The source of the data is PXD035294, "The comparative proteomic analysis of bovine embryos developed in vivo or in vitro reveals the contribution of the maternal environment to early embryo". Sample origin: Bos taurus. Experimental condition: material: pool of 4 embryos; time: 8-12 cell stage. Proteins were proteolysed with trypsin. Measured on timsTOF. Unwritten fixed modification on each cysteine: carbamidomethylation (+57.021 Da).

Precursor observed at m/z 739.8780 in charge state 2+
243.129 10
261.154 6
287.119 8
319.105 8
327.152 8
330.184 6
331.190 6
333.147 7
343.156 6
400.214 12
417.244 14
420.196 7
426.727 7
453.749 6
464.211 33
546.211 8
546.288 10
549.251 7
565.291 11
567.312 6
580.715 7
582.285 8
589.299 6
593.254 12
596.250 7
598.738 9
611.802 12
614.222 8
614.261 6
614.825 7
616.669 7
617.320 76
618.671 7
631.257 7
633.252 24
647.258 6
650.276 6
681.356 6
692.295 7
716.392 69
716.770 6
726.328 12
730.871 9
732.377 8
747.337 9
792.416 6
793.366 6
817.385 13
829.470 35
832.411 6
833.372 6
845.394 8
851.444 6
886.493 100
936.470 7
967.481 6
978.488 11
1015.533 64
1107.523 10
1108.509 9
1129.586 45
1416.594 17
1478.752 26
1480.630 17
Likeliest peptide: YSVNEGLVAEIER
Confidence: almost certain, 99%
PTMs: none
Formula: C64H103N17O23
Calculated mass: 1477.7413 Da
Error: +0.1 ppm
Bond coverage: 9 of 12
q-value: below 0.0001
Protein's organism: Bos taurus
Observed mass: 1477.741 Da
Stretches of unproven order: Y1-S2, I11-R13
What each peak is: 417.244 (y3), 546.288 (y4), 617.320 (y5), 716.392 (y6), 829.470 (y7), 886.493 (y8), 1015.533 (y9), 1129.586 (y10), 565.291 (y10 2+), 614.825 (y11 2+), 464.211 (b4), 593.254 (b5), 650.276 (b6), 400.214 (y3-NH3), 633.252 (b6-NH3), 845.394 (b8-NH3), 730.871 (prec-H2O 2+)